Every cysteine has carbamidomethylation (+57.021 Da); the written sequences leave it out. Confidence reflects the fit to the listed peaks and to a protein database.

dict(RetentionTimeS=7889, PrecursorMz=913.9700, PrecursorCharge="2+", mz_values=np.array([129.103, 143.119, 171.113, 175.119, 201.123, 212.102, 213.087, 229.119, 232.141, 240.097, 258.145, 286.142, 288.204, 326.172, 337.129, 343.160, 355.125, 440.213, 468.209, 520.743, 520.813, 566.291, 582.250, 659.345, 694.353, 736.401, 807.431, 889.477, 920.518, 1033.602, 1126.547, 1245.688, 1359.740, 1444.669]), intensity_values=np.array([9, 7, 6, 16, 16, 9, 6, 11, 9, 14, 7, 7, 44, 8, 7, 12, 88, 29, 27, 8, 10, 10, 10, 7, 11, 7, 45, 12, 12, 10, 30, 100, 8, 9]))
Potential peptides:
1. [-17.0265]-QQDLNPDLILQYDIR [very high, 99%]
Modified residues: cyclisation to pyroglutamate on the N-terminus | Molecular formula: C81H127N21O27 | Precursor error: +2.4 ppm | Source protein: DNA polymerase alpha catalytic subunit (POLA1, P09884) | Organism: Homo sapiens | Stretches of unproven order: Q1-Q2, P6-D7, Y12-D13
Fragment assignments: 175.119 y1+; 201.123 DL-CO internal; 212.102 a2+; 213.087 PD internal; 229.119 DL internal; 240.097 b2+; 288.204 y2+; 326.172 PDL internal; 343.160 DLN internal; 355.125 b3+; 440.213 a4+; 468.209 b4+; 566.291 y4+; 582.250 b5+; 694.353 y5+; 807.431 y6+; 920.518 y7+; 1033.602 y8+; 1245.688 y10+; 1359.740 y11+

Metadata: The sample comes from Homo sapiens. Conditions of this sample: material: cord blood-derived erythroid cells; fraction: SCX fraction 1; method: Q Exactive, label-free. Digestion was done with trypsin. Ions fragmented via HCD.